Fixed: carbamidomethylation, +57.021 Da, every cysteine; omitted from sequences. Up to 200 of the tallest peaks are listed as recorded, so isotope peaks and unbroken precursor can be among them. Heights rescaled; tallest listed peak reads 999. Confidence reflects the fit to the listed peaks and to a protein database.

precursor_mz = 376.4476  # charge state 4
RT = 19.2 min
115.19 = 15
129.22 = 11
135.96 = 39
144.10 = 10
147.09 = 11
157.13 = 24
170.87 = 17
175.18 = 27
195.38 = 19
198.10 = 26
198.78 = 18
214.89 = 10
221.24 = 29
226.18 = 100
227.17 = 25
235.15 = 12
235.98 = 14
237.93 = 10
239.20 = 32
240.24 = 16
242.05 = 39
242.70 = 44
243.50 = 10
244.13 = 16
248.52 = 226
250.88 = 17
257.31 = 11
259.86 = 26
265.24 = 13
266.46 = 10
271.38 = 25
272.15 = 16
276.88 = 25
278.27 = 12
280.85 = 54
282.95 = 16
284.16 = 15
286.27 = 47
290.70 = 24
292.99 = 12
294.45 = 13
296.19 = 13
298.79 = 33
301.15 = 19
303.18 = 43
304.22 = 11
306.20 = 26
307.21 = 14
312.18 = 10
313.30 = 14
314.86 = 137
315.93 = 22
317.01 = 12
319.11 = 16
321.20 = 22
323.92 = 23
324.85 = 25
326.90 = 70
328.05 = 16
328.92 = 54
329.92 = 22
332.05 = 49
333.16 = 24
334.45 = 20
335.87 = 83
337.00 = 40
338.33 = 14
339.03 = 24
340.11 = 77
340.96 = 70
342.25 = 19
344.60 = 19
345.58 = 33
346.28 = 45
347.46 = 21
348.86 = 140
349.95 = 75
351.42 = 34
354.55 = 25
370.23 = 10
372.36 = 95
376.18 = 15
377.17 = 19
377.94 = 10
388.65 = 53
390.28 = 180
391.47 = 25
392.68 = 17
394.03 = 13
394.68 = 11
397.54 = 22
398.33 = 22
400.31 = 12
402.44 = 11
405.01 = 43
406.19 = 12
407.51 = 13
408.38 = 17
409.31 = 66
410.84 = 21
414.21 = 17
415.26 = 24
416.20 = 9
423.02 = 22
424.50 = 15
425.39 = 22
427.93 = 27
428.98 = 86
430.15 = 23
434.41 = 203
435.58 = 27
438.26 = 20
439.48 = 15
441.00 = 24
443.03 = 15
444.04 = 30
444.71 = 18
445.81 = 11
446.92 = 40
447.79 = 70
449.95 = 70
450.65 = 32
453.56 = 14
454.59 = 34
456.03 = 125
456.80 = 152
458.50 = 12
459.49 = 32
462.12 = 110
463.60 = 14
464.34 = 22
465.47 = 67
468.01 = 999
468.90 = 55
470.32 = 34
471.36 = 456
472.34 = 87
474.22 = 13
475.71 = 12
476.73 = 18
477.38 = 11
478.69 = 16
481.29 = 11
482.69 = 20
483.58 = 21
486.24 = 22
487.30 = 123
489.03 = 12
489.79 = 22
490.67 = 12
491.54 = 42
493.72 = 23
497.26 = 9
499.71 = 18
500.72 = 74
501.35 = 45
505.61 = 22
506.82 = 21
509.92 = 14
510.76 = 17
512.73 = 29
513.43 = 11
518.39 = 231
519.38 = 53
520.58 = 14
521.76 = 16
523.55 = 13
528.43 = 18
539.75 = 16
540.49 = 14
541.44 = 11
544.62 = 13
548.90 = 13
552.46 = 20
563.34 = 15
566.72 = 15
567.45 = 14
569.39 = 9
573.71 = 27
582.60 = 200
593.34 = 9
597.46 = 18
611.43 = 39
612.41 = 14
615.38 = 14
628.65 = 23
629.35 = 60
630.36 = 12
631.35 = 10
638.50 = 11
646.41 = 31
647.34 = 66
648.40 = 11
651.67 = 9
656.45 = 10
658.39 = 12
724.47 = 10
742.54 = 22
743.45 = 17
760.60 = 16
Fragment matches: y12+++ 468.01; y4 518.39; y11+++ 434.41; y10++ 582.60; y3 390.28; y7++ 428.98; b6 647.34; y4 iso1 519.38; y2 303.18; y5 646.41; y3 iso1 391.47; b6 iso1 648.40
ID: TTHYGSLPQKSQR (high)
Mods: none; Chemical formula: C64H103N21O21; Calculated mass: 1501.7637 Da; Precursor mass error: -1.6 ppm; Explained intensity: 26%; Protein: Myelin basic protein (Mbp, P02688); Residues: 91-103; Protein's organism: Rattus norvegicus; Stretches of unproven order: Y4-S6, L7-P8, Q12-R13

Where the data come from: The study covers Mus musculus and Rattus norvegicus. Conditions of this sample: material: brain membrane fraction; treatment: affinity purification with anti-GRM4; method: Orbitrap Elite, CID top10. Cleaved with trypsin. Ion dissociation was performed by CID. Fragment masses are of low resolution, good to about 0.5 m/z.